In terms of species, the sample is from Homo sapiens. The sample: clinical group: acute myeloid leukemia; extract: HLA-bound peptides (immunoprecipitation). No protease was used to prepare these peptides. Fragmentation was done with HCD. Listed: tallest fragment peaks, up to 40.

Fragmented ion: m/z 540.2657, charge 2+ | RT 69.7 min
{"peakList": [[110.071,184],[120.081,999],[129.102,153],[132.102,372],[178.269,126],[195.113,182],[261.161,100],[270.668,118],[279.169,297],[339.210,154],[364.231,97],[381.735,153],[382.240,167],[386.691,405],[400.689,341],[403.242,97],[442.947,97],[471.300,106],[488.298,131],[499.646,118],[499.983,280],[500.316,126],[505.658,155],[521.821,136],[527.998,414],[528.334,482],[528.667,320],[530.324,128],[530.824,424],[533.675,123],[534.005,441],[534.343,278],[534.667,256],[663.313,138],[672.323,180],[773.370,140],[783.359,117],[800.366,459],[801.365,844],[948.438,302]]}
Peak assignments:
| m/z | ion |
|---|---|
| 132.10 | y1 +L |
| 279.17 | y2 +F |
| 672.32 | b6 |
| 801.37 | b7 +E |
| 948.44 | b8 +F |
| 261.16 | y2-H2O |
| 783.36 | b7-H2O |
| 773.37 | a7 |
| 120.08 | F immonium |
Suggested sequence: KADVEEEFL
Confidence in the match: highly likely, 90%
Mods: none
Mass error: -1.3 ppm
Explained intensity: 33%
Bonds covered: 3 of 8
Source protein: Proliferation marker protein Ki-67 (MKI67, P46013)
Residues whose order the peaks leave open: K1-E6